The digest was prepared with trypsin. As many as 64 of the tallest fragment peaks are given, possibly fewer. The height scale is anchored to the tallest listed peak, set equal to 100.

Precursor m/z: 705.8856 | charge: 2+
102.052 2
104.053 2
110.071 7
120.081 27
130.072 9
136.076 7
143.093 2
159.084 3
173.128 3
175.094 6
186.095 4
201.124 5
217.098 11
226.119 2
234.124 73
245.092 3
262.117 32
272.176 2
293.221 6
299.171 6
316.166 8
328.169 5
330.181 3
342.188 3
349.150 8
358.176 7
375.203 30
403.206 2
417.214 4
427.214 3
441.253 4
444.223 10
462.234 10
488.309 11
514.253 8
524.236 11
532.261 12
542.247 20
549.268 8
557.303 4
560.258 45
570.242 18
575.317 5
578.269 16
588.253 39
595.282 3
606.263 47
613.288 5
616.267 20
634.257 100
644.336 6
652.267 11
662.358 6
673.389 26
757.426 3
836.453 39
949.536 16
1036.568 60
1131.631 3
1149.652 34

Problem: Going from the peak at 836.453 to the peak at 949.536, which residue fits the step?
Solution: A difference of 113.083 is observed; it matches leucine or isoleucine (L/I), residue mass 113.084.

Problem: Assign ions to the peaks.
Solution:
488.309  y4
673.389  y6
836.453  y7
949.536  y8
1036.568  y9
262.117  b2
375.203  b3
462.234  b4
575.317  b5
245.092  b2-NH3
358.176  b3-NH3
444.223  b4-H2O
557.303  b5-H2O
234.124  a2
173.128  internal-LS-CO
201.124  internal-LS
299.171  internal-GQL
349.150  internal-YGQ
120.081  imm(F)
136.076  imm(Y)

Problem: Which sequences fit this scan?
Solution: NFLSLYGQLLN(deam)K (probable, 95%)